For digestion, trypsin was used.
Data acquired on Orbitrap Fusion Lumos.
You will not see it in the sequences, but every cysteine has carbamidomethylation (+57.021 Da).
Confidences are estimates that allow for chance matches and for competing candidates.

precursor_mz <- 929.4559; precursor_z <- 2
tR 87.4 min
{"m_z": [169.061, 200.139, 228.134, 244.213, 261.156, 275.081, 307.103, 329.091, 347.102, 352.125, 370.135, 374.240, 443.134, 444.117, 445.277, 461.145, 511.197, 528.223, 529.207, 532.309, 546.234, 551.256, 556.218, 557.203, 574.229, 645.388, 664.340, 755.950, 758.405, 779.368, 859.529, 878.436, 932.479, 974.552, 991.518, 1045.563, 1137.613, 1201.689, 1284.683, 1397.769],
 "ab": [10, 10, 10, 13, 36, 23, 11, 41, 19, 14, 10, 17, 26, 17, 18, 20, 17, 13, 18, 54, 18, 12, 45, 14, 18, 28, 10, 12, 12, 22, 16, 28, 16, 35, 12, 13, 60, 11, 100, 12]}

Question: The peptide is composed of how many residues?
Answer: Length: 16 residues.

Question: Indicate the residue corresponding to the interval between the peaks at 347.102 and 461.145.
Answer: The residue matching the gap of 114.043 is asparagine (N), residue mass 114.043.

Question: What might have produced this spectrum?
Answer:
* EGCNIFYDTIISAINK - 0.99

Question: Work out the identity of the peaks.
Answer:
y2+ 261.156
y3+ 374.240
y4+ 445.277
y5+ 532.309
y6+ 645.388
y8+ 859.529
y9+ 974.552
y10+ 1137.613
y11+ 1284.683
y12+ 1397.769
b3+ 347.102
b4+ 461.145
b5+ 574.229
b2-H2O+ 169.061
b3-H2O+ 329.091
b4-H2O+ 443.134
b4-NH3+ 444.117
b5-H2O+ 556.218
b5-NH3+ 557.203
a5+ 546.234
NI-CO internal 200.139
NI internal 228.134
CN internal 275.081